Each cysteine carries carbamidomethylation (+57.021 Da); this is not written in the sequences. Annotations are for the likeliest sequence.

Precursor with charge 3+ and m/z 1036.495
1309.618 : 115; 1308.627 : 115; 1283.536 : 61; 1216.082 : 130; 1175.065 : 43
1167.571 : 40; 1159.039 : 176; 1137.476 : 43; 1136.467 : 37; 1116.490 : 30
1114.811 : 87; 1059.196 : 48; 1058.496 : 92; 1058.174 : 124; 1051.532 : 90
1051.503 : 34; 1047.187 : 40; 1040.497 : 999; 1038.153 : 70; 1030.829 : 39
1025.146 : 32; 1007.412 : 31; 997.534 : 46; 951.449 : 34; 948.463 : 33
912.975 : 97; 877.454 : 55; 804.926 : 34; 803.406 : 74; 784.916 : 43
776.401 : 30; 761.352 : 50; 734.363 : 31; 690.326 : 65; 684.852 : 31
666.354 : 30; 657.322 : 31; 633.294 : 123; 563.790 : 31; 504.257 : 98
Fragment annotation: 504.26 y4; 563.79 b10^2; 633.29 y5; 657.32 b6; 684.85 b12^2; 761.35 y6; 776.40 b14-NH3^2; 784.92 b14^2; 877.45 b16^2; 912.98 b17^2; 997.53 b9; 1007.41 y8; 1030.83 precursor-NH3^3; 1136.47 y9; 1137.48 y9+i; 1283.54 y10
Suggested sequence: KQEEAALLNEIEVTGQAFEDMQEQNSR
Confidence: 90%
Formula: C129H207N37O50S | Intensity explained: 25% | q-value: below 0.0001

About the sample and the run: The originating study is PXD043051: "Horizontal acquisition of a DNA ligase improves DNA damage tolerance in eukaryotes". Material from Adineta vaga was analysed. Sample conditions: material: whole animal soluble protein extract. Enzyme used for proteolysis: trypsin. Measurements were performed with timsTOF Pro as the instrument.